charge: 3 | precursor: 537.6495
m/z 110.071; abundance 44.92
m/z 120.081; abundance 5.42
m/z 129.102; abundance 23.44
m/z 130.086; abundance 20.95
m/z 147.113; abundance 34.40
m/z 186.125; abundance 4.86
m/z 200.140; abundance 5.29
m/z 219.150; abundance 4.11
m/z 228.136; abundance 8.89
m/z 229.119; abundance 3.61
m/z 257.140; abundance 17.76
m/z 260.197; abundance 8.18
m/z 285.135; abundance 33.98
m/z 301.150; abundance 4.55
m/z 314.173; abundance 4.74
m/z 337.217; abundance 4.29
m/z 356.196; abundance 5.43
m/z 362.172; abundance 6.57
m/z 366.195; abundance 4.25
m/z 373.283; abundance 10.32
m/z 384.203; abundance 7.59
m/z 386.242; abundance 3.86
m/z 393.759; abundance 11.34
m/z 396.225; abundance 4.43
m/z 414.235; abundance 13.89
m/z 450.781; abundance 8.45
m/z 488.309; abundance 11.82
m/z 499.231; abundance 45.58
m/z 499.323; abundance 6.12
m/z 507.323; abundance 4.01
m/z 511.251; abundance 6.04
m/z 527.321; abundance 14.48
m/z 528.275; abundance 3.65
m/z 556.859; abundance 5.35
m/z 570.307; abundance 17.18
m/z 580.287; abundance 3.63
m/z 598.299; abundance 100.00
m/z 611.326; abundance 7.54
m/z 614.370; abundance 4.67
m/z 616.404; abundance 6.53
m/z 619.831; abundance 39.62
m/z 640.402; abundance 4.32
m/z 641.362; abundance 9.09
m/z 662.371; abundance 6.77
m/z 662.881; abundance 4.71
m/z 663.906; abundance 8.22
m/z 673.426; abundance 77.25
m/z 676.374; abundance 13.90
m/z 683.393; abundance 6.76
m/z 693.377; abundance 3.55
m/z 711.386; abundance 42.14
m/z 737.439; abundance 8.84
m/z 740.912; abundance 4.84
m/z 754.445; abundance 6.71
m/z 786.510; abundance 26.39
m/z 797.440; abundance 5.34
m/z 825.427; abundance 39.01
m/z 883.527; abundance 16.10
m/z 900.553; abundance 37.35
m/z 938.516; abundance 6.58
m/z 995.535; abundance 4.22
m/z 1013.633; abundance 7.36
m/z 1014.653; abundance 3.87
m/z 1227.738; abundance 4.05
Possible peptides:
1) HFVDVLNIGKDIIK, very strong
Formula: C75H123N19O20 | Calculated mass: 1609.9192 Da | Precursor mass error: +4.6 ppm | Explained intensity: 90% | Bonds covered: 13 of 13 | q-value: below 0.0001 | Protein's organism: Methanococcus maripaludis | Observed mass: 1609.927 Da
Peak assignments: 147.113 = y1, 260.197 = y2, 373.283 = y3, 488.309 = y4, 616.404 = y5, 673.426 = y6, 337.217 = y6^2, 786.510 = y7, 393.759 = y7^2, 900.553 = y8, 450.781 = y8^2, 1013.633 = y9, 507.323 = y9^2, 556.859 = y10^2, 1227.738 = y11, 614.370 = y11^2, 663.906 = y12^2, 737.439 = y13^2, 285.135 = b2, 384.203 = b3, 499.231 = b4, 598.299 = b5, 711.386 = b6, 356.196 = b6^2, 825.427 = b7, 938.516 = b8, 995.535 = b9, 619.831 = b11^2, 676.374 = b12^2, 129.102 = y1-18, 130.086 = y1-17, 883.527 = y8-17, 366.195 = b3-18, 580.287 = b5-18, 693.377 = b6-18, 257.140 = a2, 570.307 = a5, 683.393 = a6, 186.125 = internal GK, 200.140 = internal LN-28, 228.136 = internal LN, 229.119 = internal DI, 301.150 = internal GKD, 314.173 = internal VDV, 362.172 = internal FVD, 414.235 = internal IGKD, 110.071 = imm H, 120.081 = imm F

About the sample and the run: Species listed for the study: Nitratidesulfovibrio vulgaris str. Hildenborough and Methanococcus maripaludis S2. Experimental condition: treatment: monoculture; material: whole cells; medium: CCMA medium, anaerobic, 37 °C; time: stationary phase. Proteins were proteolysed with trypsin. Acquisition: HCD on Orbitrap Exploris 480.